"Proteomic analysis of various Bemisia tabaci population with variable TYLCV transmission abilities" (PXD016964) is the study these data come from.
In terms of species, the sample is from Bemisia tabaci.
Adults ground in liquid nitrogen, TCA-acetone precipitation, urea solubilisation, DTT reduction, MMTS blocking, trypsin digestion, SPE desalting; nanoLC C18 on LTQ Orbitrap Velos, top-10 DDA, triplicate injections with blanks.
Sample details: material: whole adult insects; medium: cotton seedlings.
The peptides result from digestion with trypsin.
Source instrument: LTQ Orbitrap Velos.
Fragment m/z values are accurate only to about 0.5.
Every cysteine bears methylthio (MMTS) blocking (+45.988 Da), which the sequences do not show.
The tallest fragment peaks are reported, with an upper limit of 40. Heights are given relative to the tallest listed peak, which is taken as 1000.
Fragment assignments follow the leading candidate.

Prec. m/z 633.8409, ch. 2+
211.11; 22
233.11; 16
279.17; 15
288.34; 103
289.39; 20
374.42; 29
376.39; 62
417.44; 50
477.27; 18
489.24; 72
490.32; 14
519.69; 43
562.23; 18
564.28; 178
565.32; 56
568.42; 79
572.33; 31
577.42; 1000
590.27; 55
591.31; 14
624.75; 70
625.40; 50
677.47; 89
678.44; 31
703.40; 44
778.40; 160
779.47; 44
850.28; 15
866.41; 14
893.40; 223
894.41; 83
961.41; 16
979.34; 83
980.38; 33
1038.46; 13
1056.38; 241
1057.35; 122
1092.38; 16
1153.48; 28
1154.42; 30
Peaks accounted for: b2 (211.11), y2 (288.34), b3 (374.42), y3 (417.44), b4 (489.24), b4 M+1 (490.32), y4 (564.28), y4 M+1 (565.32), y9-H2O++ (568.42), b5-H2O (572.33), y9++ (577.42), b5 (590.27), b5 M+1 (591.31), precursor-H2O++ (624.75), y5 (677.47), y5 M+1 (678.44), b6 (703.40), y6 (778.40), y6 M+1 (779.47), y7 (893.40), y7 M+1 (894.41), b8-H2O (961.41), b8 (979.34), b8 M+1 (980.38), y8 (1056.38), y8 M+1 (1057.35), y9 (1153.48)
Top candidate: LPYDTLFEIR
Posterior probability: 0.99
Calculated mass: 1265.6656 Da
Cleavages seen: 8 of 9
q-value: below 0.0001
Source protein: NADH-ubiquinone oxidoreductase 75 kDa subunit, mitochondrial (BEMITA_LOCUS10417, A0A9P0AHB5)
Neutral mass: 1265.667 Da